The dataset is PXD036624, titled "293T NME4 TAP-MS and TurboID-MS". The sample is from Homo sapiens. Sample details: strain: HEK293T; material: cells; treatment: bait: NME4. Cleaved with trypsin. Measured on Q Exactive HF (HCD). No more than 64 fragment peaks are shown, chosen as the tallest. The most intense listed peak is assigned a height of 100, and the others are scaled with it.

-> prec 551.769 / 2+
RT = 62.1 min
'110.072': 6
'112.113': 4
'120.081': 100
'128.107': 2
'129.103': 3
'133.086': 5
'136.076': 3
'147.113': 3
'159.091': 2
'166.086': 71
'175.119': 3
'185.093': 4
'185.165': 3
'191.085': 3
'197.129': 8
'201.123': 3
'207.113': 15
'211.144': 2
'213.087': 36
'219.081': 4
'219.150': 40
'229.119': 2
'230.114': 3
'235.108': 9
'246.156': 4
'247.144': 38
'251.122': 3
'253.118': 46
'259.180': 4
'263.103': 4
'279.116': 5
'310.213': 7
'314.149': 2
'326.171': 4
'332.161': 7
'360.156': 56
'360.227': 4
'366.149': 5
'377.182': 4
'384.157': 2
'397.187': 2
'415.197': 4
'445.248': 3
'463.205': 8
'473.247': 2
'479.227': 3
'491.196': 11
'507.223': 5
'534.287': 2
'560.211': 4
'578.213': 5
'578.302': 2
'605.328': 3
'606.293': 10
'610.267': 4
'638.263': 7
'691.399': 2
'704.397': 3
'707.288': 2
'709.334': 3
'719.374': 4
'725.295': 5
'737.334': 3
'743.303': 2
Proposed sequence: FVIPDFMSF (0.98)
Molecular formula: C55H75N9O13S
Backbone bonds with an ion: 5 of 8
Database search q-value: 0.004
From protein: Glutaminase kidney isoform, mitochondrial (GLS, O94925)
Residues: 219-227
Precursor neutral mass: 1101.523 Da
Termini: one end was not made by the enzyme
Stretches of unproven order: F1-V2, P4-F6
Fragment ions: 120.081 = Imm-F | 166.086 = y1 | 360.156 = int. PDF | 253.118 = y2 | 219.150 = a2 | 247.144 = b2 | 213.087 = int. PD | 491.196 = int. PDFM | 235.108 = y2-H2O | 310.213 = int. VIP | 366.149 = y3-H2O | 725.295 = y6-H2O | 279.116 = int. FM | 219.081 = int. MS | 719.374 = b6 | 326.171 = int. IPD | 185.093 = int. PD-CO | 263.103 = int. DF | 360.227 = b3 | 251.122 = int. FM-CO | 191.085 = int. MS-CO | 743.303 = y6 | 384.157 = y3 | 211.144 = int. IP